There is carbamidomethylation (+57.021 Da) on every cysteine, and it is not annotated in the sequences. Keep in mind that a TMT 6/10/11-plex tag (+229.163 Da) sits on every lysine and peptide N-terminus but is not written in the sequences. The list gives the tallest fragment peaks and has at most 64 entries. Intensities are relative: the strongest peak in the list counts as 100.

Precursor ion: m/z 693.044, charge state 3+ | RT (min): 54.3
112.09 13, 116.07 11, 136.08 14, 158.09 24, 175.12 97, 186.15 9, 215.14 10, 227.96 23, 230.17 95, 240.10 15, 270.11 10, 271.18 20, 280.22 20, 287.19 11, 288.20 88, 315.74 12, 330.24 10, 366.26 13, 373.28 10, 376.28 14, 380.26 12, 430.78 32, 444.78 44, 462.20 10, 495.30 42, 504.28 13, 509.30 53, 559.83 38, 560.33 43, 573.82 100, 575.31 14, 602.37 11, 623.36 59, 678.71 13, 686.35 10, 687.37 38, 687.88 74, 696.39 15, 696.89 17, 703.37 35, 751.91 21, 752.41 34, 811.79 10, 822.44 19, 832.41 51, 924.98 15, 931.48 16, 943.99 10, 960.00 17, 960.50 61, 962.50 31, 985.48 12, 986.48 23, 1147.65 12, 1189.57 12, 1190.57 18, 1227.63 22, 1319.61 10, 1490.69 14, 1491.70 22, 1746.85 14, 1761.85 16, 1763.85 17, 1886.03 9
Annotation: 112.09 = imm(R-NH3) | 158.09 = y1-NH3 | 175.12 = y1 | 230.17 = intact tag | 271.18 = y2-NH3 | 288.20 = y2 | 380.26 = b3++ | 444.78 = b4++ | 504.28 = y4 | 509.30 = b5++ | 573.82 = b6++ | 575.31 = y5 | 623.36 = b7++ | 686.35 = y6-NH3 | 687.37 = precursor-NH3+++ | 687.88 = b8++ | 703.37 = y6 | 751.91 = b9++ | 752.41 = b9++ M+1 | 832.41 = y7 | 931.48 = y8 | 1189.57 = y10 | 1490.69 = y13 | 1491.70 = y13 M+1
Proposed sequence: KATEEEVEQASELR
Posterior probability: 0.99
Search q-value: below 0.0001
Stretches of unproven order: A2-T3, S11-E12

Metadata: This one is from Drosophila melanogaster. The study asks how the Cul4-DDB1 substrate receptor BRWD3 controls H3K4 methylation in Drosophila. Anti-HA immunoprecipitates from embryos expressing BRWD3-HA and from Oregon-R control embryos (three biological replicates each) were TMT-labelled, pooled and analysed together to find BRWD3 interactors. Experimental condition: material: embryos; time: 18-24 h after egg laying; extract: anti-HA immunoprecipitation; mixed conditions: BRWD3-HA IP and Oregon-R control IP, 3 replicates each. Digestion: trypsin. Mass spectrometer Orbitrap Fusion, fragmentation HCD.